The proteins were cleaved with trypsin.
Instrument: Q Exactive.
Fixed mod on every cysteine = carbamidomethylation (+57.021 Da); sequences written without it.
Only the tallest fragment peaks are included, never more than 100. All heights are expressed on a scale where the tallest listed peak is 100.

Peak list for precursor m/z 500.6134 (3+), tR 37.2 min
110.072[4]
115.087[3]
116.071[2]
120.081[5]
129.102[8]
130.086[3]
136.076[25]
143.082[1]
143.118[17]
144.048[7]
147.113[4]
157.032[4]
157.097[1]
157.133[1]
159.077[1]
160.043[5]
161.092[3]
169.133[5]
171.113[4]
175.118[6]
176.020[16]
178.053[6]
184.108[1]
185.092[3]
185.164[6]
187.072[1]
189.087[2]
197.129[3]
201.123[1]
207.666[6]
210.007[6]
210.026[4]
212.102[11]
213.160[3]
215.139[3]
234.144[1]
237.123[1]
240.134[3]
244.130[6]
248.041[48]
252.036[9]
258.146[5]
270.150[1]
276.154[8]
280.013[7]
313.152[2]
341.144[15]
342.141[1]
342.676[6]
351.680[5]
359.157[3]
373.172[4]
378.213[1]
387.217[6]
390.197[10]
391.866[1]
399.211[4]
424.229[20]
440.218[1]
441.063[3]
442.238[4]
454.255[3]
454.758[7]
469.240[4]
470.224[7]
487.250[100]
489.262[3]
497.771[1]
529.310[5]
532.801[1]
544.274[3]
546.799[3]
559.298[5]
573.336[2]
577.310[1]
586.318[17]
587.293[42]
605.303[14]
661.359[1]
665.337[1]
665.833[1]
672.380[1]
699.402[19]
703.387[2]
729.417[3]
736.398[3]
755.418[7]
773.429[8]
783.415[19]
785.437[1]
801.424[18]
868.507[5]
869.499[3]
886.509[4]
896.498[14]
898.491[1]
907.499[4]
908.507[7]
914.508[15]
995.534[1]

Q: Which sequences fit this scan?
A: {"EGVRYPVLVPNEK": "firm"}

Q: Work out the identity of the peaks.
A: 487.25 -> y4, 587.29 -> b5-H2O, 136.08 -> Y immonium, 424.23 -> b4-H2O, 783.42 -> b7-H2O, 699.40 -> y6, 801.42 -> b7, 586.32 -> y5, 914.51 -> b8, 341.14 -> int(PNE), 896.50 -> b8-H2O, 605.30 -> b5, 212.10 -> int(PN), 390.20 -> y3, 276.15 -> y2, 773.43 -> a7, 129.10 -> y1-H2O, 470.22 -> y4-NH3, 244.13 -> y4 2+, 342.68 -> b6-H2O 2+, 185.16 -> int(VL-CO), 351.68 -> b6 2+, 258.15 -> a3, 169.13 -> int(PV-CO), 147.11 -> y1, 886.51 -> a8, 373.17 -> y3-NH3, 469.24 -> y4-H2O, 442.24 -> b4, 213.16 -> int(VL), 197.13 -> int(PV), 130.09 -> y1-NH3, 577.31 -> a5, 184.11 -> int(PN-CO), 187.07 -> b2, 157.10 -> int(GV), 159.08 -> a2